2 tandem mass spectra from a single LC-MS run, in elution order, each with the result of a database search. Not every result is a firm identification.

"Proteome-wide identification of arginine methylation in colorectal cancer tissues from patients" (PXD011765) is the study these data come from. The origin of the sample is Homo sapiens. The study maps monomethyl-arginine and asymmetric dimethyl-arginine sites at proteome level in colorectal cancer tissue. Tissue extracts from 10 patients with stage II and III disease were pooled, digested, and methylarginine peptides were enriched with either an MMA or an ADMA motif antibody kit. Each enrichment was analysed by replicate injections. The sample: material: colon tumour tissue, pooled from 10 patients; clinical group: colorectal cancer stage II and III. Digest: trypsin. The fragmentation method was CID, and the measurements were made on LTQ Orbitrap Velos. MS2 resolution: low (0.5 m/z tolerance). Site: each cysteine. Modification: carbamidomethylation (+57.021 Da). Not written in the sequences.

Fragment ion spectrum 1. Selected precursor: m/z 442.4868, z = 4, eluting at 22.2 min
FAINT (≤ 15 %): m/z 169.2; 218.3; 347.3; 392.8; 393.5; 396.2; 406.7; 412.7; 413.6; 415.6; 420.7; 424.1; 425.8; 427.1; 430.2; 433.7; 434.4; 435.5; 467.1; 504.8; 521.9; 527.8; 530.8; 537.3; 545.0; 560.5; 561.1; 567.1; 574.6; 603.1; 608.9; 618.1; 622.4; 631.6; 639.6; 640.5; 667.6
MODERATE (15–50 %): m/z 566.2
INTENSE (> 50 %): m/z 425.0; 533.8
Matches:
  APSIHGGSGGR[Methyl]GVSVSSAR[Methyl]: 75%
Fragment matches:
  169.2 b2
  434.4 y4
  533.8 y17^3
  560.5 y18-18^3 or y18-17^3
  566.2 y18^3
  608.9 b14-18^2
  618.1 b14^2
  631.6 y14^2
  667.6 b15^2

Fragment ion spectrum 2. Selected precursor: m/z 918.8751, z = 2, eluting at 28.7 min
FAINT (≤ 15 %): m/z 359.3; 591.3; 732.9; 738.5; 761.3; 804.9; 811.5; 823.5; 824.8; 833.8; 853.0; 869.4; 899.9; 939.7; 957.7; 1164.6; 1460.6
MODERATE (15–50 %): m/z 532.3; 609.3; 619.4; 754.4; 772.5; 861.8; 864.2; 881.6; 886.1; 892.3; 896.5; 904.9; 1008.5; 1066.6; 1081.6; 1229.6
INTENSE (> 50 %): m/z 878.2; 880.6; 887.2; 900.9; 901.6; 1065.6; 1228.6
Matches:
  GGGGSGGYYGQGGM[Dioxidation]SGGGWR: 35%
Fragment matches:
  532.3 y5
  619.4 y6
  732.9 y14^2
  738.5 b9-18
  761.3 y15^2
  804.9 y16^2
  833.8 y17^2
  853.0 y18-18^2
  896.5 y9
  1081.6 y11